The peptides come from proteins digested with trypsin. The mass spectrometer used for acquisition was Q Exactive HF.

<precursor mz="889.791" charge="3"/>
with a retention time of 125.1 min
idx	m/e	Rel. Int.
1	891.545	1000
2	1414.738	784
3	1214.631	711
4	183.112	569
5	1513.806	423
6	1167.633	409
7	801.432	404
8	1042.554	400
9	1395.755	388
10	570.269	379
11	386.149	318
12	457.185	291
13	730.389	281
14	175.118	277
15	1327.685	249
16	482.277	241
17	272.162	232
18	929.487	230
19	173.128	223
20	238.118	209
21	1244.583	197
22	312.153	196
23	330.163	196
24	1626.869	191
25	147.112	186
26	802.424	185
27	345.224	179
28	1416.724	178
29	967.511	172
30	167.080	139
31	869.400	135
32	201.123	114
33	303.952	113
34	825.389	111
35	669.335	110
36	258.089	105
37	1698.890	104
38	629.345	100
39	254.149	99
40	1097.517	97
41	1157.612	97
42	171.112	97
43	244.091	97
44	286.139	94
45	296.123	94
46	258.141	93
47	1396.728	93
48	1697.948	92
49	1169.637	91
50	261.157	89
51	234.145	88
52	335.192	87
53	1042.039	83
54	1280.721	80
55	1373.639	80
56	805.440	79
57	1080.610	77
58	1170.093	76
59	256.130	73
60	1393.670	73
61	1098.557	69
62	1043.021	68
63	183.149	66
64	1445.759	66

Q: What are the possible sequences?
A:
  VTEPSAPC[+57.0215]QALVSIGDLQATFHGIR, 0.99

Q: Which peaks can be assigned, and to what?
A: 171.112 internal-IG, 173.128 a2, 175.118 y1, 183.112 b2-H2O, 201.123 b2, 238.118 internal-PSA-H2O, 256.130 internal-PSA, 258.089 internal-PC[+57.0215], 258.141 internal-SIG, 286.139 internal-IGD, 312.153 b3-H2O, 330.163 b3, 345.224 y3, 386.149 internal-PC[+57.0215]Q, 457.185 internal-APC[+57.0215]Q, 482.277 y4, 570.269 internal-PC[+57.0215]QAL, 629.345 y5, 669.335 internal-PC[+57.0215]QALV, 730.389 y6, 801.432 y7, 805.440 y15-NH3(2+), 929.487 y8, 1042.039 y19(2+), 1042.554 y9, 1157.612 y10, 1214.631 y11, 1327.685 y12, 1396.728 y13-H2O, 1414.738 y13, 1513.806 y14, 1626.869 y15, 1697.948 y16

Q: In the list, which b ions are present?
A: b2 and b3.

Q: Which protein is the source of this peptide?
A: Serine/threonine-protein phosphatase 6 regulatory subunit 1 (PPP6R1, Q9UPN7), residues 788 to 812.

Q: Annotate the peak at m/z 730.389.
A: m/z 730.389 corresponds to y6, i.e. the last 6 residues (TFHGIR), charge 1+.

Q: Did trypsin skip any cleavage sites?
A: There are none.